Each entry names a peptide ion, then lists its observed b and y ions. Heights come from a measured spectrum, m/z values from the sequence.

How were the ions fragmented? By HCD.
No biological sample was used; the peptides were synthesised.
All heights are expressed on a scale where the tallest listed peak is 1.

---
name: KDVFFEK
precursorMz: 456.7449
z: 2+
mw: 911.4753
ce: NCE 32
moz: [147.113, 244.129, 276.155, 343.198, 423.224, 490.266, 570.292, 637.334, 669.361, 766.377, 784.388]
ab: [0.83, 0.23, 0.42, 0.19, 0.58, 0.18, 0.52, 0.16, 0.43, 0.12, 1.00]
label: ["y1", "b2", "y2", "b3", "y3", "b4", "y4", "b5", "y5", "b6", "y6"]

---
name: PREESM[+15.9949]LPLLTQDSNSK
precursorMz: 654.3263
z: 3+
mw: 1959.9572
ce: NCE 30
moz: [147.113, 234.145, 373.661, 390.180, 430.203, 435.220, 478.729, 535.271, 550.247, 551.791, 599.278, 642.337, 678.305, 746.314, 779.353, 859.398, 892.437, 932.459, 1005.521, 1069.535, 1102.574]
ab: [0.70, 1.00, 0.43, 0.14, 0.26, 0.15, 0.44, 0.21, 0.14, 0.27, 0.10, 0.12, 0.31, 0.58, 0.82, 0.78, 0.61, 0.16, 0.22, 0.20, 0.42]
label: ["y1", "y2", "b6++", "y7++", "b7++", "y4", "b8++", "b9++", "y5", "y10++", "b5", "b11++", "y6", "b6", "y7", "b7", "y8", "y16++", "y9", "b9", "y10"]

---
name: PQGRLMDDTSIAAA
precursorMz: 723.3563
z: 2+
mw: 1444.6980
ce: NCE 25
moz: [161.092, 226.119, 232.129, 345.213, 432.245, 439.241, 457.213, 507.737, 551.253, 552.325, 607.795, 643.314, 648.320, 678.832, 683.366, 798.393, 913.420, 1014.467, 1101.499, 1214.583, 1285.620]
ab: [0.07, 0.05, 0.09, 0.03, 0.01, 0.02, 0.02, 0.06, 0.53, 0.02, 0.42, 1.00, 0.02, 0.39, 0.05, 0.07, 0.07, 0.04, 0.16, 0.17, 0.07]
label: ["y2", "b2", "y3", "y4", "y5", "b4", "b8++", "b9++", "b10++", "b5", "b11++", "b12++", "y7", "b13++", "b6", "b7", "b8", "b9", "b10", "b11", "b12"]

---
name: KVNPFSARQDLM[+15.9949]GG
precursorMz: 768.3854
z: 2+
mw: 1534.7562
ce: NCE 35
moz: [133.061, 228.171, 280.096, 342.214, 393.180, 439.266, 572.299, 586.335, 597.782, 628.841, 702.359, 744.404, 792.367, 863.404, 950.436, 1097.504, 1143.591, 1194.557, 1256.675, 1308.600, 1407.669]
ab: [0.12, 0.51, 0.51, 1.00, 0.10, 0.04, 0.39, 0.05, 0.19, 0.15, 0.12, 0.05, 0.12, 0.22, 0.43, 0.22, 0.18, 0.95, 0.07, 0.40, 0.09]
label: ["y2", "b2", "y3", "b3", "y4", "b4", "b10++", "b5", "y11++", "b11++", "b12++", "b7", "y7", "y8", "y9", "y10", "b10", "y11", "b11", "y12", "y13"]

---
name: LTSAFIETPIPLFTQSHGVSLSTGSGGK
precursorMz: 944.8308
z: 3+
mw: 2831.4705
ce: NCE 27
moz: [147.113, 204.134, 215.139, 261.156, 302.171, 348.188, 373.208, 397.206, 405.209, 475.251, 506.257, 520.277, 543.781, 587.297, 593.289, 633.361, 701.850, 706.373, 762.403, 775.384, 793.405, 831.926, 863.451, 880.452, 892.473, 936.994, 942.499, 949.495, 985.521, 1020.544, 1036.045, 1073.588, 1086.554, 1100.566, 1157.108, 1173.586, 1230.642, 1266.161, 1301.644, 1309.677, 1402.692, 1549.760, 1759.897]
ab: [0.01, 0.01, 0.10, 0.07, 0.04, 0.02, 0.12, 0.02, 0.04, 0.04, 0.04, 0.24, 0.01, 0.02, 0.07, 0.11, 0.02, 0.03, 0.05, 0.05, 0.08, 0.01, 0.06, 0.84, 0.02, 0.05, 0.01, 0.09, 1.00, 0.01, 0.54, 0.02, 0.05, 0.59, 0.41, 0.05, 0.22, 0.02, 0.03, 0.05, 0.05, 0.04, 0.11]
label: ["y1", "y2", "b2", "y3", "b3", "y4", "b4", "y9++", "y5", "y11++", "y6", "b5", "y12++", "y13++", "y7", "b6", "y15++", "y8", "b7", "y16++", "y9", "y17++", "b8", "y18++", "y10", "y19++", "b17++", "y11", "y20++", "b19++", "y21++", "b10", "y12", "y22++", "y23++", "y13", "y24++", "y25++", "y14", "y26++", "y15", "y16", "y18"]

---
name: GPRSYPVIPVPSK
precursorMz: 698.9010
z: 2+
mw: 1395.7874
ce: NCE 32
moz: [147.113, 234.145, 329.669, 331.198, 379.203, 435.745, 484.272, 527.319, 561.278, 640.403, 757.399, 836.524, 870.483, 967.536, 1066.604]
ab: [0.13, 0.13, 0.03, 1.00, 0.04, 0.06, 0.07, 0.18, 0.03, 0.02, 0.14, 0.02, 0.47, 0.02, 0.62]
label: ["y1", "y2", "b6++", "y3", "b7++", "b8++", "b9++", "y5", "b5", "y6", "b7", "y8", "b8", "b9", "b10"]

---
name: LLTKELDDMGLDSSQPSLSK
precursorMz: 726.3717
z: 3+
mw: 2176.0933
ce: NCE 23
moz: [147.113, 227.175, 234.145, 464.753, 531.314, 558.784, 559.788, 615.326, 659.372, 672.839, 716.355, 746.404, 823.901, 833.436, 928.499, 948.463, 975.970, 1059.539, 1116.561, 1118.569]
ab: [0.22, 0.19, 0.22, 0.06, 0.89, 0.24, 0.06, 0.09, 0.11, 0.42, 0.20, 0.37, 0.08, 0.52, 0.21, 1.00, 0.26, 0.19, 0.51, 0.24]
label: ["y1", "b2", "y2", "b8++", "y5", "b10++", "y11++", "b11++", "y6", "b12++", "b13++", "y7", "b15++", "y8", "b8", "y9", "y18++", "b9", "b10", "y11"]

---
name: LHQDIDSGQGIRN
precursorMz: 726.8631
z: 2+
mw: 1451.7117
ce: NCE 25
moz: [133.061, 251.150, 289.162, 379.209, 402.246, 459.267, 494.236, 601.792, 607.320, 644.347, 660.836, 670.321, 722.347, 731.379, 846.406, 959.490, 994.459, 1074.517, 1164.564, 1202.576]
ab: [0.06, 1.00, 0.08, 0.27, 0.02, 0.08, 0.14, 0.07, 0.15, 0.05, 0.18, 0.90, 0.17, 0.28, 0.27, 0.15, 0.04, 0.34, 0.04, 0.85]
label: ["y1", "b2", "y2", "b3", "y3", "y4", "b4", "y11++", "b5", "y6", "b12++", "y12++", "b6", "y7", "y8", "y9", "b9", "y10", "b11", "y11"]

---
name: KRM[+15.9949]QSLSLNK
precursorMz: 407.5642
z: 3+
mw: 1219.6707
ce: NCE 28
moz: [147.113, 231.140, 261.156, 280.652, 324.168, 374.240, 380.710, 424.226, 432.239, 461.272, 480.768, 537.790, 546.795, 574.356, 647.329, 661.388, 760.413, 847.445]
ab: [0.89, 0.08, 0.40, 0.05, 0.11, 0.17, 0.21, 0.41, 0.10, 1.00, 0.34, 0.29, 0.32, 0.30, 0.06, 0.15, 0.08, 0.08]
label: ["y1", "y4++", "y2", "b4++", "b5++", "y3", "b6++", "b7++", "b3", "y4", "b8++", "b9++", "y9++", "y5", "b5", "y6", "b6", "b7"]

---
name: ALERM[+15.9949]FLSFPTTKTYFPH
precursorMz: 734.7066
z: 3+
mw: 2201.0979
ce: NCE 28
moz: [156.077, 253.130, 396.706, 400.198, 447.229, 482.750, 546.280, 556.284, 563.261, 619.814, 663.330, 664.309, 764.376, 792.404, 820.429, 877.460, 893.452, 901.961, 964.492, 975.495, 994.499, 1091.552, 1111.560]
ab: [1.00, 0.86, 0.05, 0.05, 0.07, 0.09, 0.64, 0.05, 0.07, 0.15, 0.05, 0.11, 0.10, 0.10, 0.08, 0.12, 0.15, 0.11, 0.32, 0.14, 0.09, 0.34, 0.48]
label: ["y1", "y2", "y6++", "y3", "y7++", "b8++", "y9++", "b9++", "y4", "y10++", "y11++", "y5", "b6", "y6", "b14++", "b7", "y7", "b15++", "b8", "b16++", "y8", "y9", "b9"]

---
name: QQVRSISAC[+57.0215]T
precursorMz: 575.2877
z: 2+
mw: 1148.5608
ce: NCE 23
moz: [120.066, 257.124, 280.096, 351.133, 356.193, 400.225, 435.743, 438.165, 512.294, 515.759, 551.249, 599.326, 638.281, 712.410, 794.383, 799.442, 870.479, 893.451, 1021.510, 1030.510]
ab: [0.13, 0.11, 1.00, 0.10, 0.03, 0.02, 0.06, 0.16, 0.02, 0.28, 0.05, 0.03, 0.02, 0.16, 0.15, 0.11, 0.49, 0.20, 0.03, 0.04]
label: ["y1", "b2", "y2", "y3", "b3", "b7++", "b8++", "y4", "b4", "b9++", "y5", "b5", "y6", "b6", "y7", "b7", "b8", "y8", "y9", "b9"]

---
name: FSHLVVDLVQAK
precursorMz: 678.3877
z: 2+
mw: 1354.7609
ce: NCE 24
moz: [147.113, 218.150, 235.108, 346.208, 372.167, 445.277, 456.253, 485.251, 505.787, 558.361, 561.338, 569.816, 584.319, 604.854, 673.388, 683.388, 772.456, 798.414, 871.525, 911.499, 984.609, 1010.567, 1121.668, 1138.625, 1209.663]
ab: [0.05, 0.09, 0.01, 0.10, 0.37, 0.05, 0.01, 0.37, 0.02, 0.13, 1.00, 0.02, 0.28, 0.15, 0.17, 0.11, 0.40, 0.07, 0.58, 0.07, 0.29, 0.09, 0.03, 0.04, 0.02]
label: ["y1", "y2", "b2", "y3", "b3", "y4", "b8++", "b4", "b9++", "y5", "y10++", "b10++", "b5", "y11++", "y6", "b6", "y7", "b7", "y8", "b8", "y9", "b9", "y10", "b10", "b11"]